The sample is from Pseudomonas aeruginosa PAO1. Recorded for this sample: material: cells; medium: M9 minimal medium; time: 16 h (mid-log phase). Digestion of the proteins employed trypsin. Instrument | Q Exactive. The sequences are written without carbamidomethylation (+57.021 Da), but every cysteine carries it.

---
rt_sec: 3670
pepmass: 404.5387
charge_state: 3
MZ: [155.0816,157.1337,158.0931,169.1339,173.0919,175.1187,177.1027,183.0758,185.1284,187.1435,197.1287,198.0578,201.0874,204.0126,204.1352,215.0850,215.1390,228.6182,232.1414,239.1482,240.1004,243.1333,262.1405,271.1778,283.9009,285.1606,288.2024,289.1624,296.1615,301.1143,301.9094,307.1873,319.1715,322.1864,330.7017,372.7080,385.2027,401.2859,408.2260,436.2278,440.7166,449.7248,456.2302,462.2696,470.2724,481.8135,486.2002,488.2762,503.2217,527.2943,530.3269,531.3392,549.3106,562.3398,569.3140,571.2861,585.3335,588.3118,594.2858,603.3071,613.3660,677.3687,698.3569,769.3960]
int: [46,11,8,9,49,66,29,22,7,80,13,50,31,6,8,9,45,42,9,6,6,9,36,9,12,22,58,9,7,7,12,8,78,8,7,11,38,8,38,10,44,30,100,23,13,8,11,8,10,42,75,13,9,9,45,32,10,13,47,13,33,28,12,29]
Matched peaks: 175.1187 y1+ | 232.1414 y2+ | 319.1715 y3+ | 456.2302 y4+ | 228.6182 y4++ | 569.3140 y5+ | 285.1606 y5++ | 698.3569 y6+ | 769.3960 y7+ | 385.2027 y7++ | 449.7248 y8++ | 201.0874 b2+ | 158.0931 y1-NH3+ | 440.7166 y8-H2O++ | 183.0758 b2-H2O+ | 296.1615 b3-H2O+ | 173.0919 a2+
Peptide call: EALEAELHSGR (prob. 0.99)
PTMs: none
Monoisotopic mass: 1210.5942 Da
Share of listed intensity explained: 40%
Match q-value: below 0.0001
Protein match: RNA polymerase-associated protein RapA (rapA, Q9HYT6)
Position in protein: 659-669
Observed mass: 1210.594 Da
Stretches of unproven order: E1-A2
Probable co-eluting peptide: EQLFGGR/2 at m/z 403.71, with 289.1624 y3+ | 436.2278 y4+ | 549.3106 y5+ | 677.3687 y6+